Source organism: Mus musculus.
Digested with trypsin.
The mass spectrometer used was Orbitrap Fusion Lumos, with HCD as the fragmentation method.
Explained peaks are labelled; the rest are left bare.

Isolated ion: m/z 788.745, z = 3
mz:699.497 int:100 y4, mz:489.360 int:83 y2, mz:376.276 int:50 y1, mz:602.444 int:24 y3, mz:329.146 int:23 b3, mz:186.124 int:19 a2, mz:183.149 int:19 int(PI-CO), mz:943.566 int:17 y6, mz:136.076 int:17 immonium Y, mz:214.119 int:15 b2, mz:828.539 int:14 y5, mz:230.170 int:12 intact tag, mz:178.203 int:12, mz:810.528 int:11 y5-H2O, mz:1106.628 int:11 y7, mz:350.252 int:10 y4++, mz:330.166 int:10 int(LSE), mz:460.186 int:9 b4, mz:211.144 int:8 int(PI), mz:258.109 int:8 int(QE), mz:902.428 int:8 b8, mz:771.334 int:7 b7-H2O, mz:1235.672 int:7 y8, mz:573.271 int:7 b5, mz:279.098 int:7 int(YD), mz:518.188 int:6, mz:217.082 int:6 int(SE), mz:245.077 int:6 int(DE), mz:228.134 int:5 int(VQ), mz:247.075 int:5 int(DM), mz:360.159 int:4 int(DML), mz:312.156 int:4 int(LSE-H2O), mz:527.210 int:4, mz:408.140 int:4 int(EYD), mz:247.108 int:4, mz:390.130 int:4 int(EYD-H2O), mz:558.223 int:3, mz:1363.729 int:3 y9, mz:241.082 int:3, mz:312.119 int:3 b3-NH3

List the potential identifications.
{"NVDMLSELVQEYDEPILK[TMT6plex]": "99%"}

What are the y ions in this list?
y1, y2, y3, y4, y5, y6, y7, y8 and y9.

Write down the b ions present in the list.
b2, b3, b4, b5 and b8.

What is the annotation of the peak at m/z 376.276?
The ion at m/z 376.276 is y1, corresponding to the last residue (K), charge 1+.

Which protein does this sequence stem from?
Nucleosome assembly protein 1-like 4 (Nap1l4, Q78ZA7), residues 169 to 186.